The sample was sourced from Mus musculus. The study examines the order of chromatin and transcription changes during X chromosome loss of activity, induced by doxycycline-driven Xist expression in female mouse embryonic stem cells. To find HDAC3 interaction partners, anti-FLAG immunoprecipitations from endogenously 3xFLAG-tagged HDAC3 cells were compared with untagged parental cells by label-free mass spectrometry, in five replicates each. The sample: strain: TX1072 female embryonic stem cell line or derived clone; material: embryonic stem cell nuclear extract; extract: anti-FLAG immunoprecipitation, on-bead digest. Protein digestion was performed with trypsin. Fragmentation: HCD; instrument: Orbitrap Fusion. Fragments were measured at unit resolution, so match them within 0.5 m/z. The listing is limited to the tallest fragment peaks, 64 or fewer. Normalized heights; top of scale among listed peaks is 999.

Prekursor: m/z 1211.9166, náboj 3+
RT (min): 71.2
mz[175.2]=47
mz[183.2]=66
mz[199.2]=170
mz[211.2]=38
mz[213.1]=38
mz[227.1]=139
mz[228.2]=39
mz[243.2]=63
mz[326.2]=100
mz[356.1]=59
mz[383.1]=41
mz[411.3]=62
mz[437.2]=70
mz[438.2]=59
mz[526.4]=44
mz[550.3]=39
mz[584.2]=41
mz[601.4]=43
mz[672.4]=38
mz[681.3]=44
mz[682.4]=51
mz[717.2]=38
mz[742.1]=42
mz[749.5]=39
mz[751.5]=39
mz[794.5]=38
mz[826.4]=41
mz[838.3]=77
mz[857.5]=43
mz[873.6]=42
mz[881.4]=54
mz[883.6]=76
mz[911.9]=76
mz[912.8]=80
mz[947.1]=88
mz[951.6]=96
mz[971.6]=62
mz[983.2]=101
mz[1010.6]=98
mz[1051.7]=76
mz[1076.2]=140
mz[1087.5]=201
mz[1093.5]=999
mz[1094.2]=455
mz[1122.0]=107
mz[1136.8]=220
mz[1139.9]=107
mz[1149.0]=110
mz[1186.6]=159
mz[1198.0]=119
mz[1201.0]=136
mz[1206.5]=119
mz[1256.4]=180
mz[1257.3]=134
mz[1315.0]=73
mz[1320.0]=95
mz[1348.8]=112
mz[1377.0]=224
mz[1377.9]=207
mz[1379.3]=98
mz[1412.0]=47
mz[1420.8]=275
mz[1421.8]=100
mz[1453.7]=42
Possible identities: {"LLEPLDLSGGDEDEGEAAGGPRGDN[Deamidated]ASPSPSGTPLVR": "moderate"}
Measured neutral mass: 3632.728 Da
Explained peaks: y_1 = 175.2 | a_2 = 199.2 | b_2 = 227.1 | b_3 = 356.1 | b_6 = 681.3 | b_7 = 794.5 | y_8 = 826.4 | b_8 = 881.4 | y_18++ = 883.6 | y_19++ = 911.9 | y_21++ = 983.2 | y_10 = 1010.6 | y_23++ = 1076.2 | y_34+++ = 1093.5 | y_35+++ = 1136.8 | y_25++ = 1198.0 | y_27++ = 1320.0 | y_28++ = 1348.8 | y_29++ = 1377.0 | y_30++ = 1420.8